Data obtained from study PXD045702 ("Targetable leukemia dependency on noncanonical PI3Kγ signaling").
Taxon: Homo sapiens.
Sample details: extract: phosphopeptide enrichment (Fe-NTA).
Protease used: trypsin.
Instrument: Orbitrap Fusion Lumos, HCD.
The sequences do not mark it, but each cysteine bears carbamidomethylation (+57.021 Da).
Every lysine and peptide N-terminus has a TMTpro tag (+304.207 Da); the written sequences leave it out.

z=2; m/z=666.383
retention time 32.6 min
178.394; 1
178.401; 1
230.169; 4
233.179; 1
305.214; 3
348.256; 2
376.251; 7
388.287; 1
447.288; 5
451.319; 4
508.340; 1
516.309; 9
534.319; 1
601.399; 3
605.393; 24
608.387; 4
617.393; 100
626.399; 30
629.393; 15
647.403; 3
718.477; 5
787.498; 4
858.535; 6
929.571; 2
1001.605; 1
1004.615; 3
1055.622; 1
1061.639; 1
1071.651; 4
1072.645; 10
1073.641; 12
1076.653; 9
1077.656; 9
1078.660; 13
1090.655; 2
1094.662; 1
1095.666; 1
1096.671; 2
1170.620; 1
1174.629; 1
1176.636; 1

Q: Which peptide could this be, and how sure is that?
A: AAS[+79.9663]LPGK
Probability correct: 99%

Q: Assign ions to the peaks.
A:
451.319,y1
508.340,y2
605.393,y3
718.477,y4
376.251,b1
447.288,b2
787.498,y5-98
858.535,y6-98
516.309,b3-98
629.393,b4-98
348.256,a1
617.393,prec-98^2+
305.214,whole tag

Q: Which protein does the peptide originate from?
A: Transmembrane protein 131 (TMEM131, Q92545), residues 1647 to 1653.

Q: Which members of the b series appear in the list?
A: b1 and b2.

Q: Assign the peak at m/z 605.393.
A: m/z 605.393 = y3; the last 3 residues (PGK), charge 1+.